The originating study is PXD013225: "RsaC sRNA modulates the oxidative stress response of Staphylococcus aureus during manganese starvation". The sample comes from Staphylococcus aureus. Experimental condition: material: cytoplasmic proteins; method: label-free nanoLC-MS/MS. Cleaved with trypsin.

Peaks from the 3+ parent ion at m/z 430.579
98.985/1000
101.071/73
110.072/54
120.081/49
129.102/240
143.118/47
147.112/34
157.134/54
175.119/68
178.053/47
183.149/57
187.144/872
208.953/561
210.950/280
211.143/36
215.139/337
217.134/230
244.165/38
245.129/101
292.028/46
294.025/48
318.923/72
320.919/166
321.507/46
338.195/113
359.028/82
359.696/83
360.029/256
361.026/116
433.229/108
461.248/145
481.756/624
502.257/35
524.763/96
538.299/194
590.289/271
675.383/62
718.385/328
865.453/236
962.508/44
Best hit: TLLPFKESQAR
ID confidence: good
Alternative assignments: -
Modifications: none
Calculated mass: 1288.7139 Da
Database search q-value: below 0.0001
Identified fragments:
* 101.071 = imm. Q
* 120.081 = imm. F
* 175.119 = y1
* 183.149 = internal LP-CO
* 187.144 = a2
* 211.143 = internal LP
* 215.139 = b2
* 217.134 = internal PF-CO
* 245.129 = internal PF
* 321.507 = y8+++
* 359.696 = y6++
* 433.229 = y7++
* 461.248 = y4
* 481.756 = y8++
* 538.299 = y9++
* 590.289 = y5
* 718.385 = y6
* 865.453 = y7
* 962.508 = y8